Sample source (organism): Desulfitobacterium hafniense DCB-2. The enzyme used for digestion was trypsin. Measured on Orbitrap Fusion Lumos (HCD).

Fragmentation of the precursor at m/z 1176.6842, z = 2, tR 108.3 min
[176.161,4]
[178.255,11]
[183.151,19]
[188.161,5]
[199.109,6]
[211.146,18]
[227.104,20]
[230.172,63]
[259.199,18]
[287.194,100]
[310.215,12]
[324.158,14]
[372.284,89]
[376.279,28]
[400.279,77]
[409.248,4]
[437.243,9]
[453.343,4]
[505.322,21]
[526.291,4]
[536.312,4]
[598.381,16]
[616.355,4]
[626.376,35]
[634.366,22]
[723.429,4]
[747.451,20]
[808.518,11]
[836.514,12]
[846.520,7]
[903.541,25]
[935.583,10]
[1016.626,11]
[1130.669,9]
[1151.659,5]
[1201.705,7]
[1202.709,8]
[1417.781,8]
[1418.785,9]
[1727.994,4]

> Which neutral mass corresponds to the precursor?
With 1.00728 as the proton mass, (m/z − 1.00728) × 2 = 2351.354 Da.

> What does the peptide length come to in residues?
The peptide is 18 residues long.

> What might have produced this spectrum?
(+229.16)-GIPEPIVSEANLGVIEEK(+229.16) - 0.99

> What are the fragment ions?
b1 287.194, a2 372.284, b2 400.279, tag ion 230.172, b4 626.376, y1 376.279, y6 903.541, y3 634.366, y2 505.322, int PE 227.104, y4 747.451, int IP-CO 183.151, int IP 211.146, a1 259.199, a4 598.381, int PEP 324.158, b6 836.514, int PIV 310.215, a6 808.518, y7 1016.626, b7 935.583, y11 iso1 1418.785, y8 1130.669, int IPEP 437.243, y11 1417.781, y9 iso1 1202.709, y9 1201.705, y5 846.520, int PE-CO 199.109, b9 1151.659, int PIVSE 526.291, int PEPIV 536.312, y3-H2O 616.355, b5 723.429

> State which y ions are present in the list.
y1, y2, y3, y4, y5, y6, y7, y8, y9 and y11.

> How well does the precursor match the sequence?
Compared with the calculated m/z (1176.6750), the error amounts to +7.9 ppm.

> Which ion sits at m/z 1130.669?
For m/z 1130.669, the assignment is y8: the last 8 residues (NLGVIEEK), charge 1+.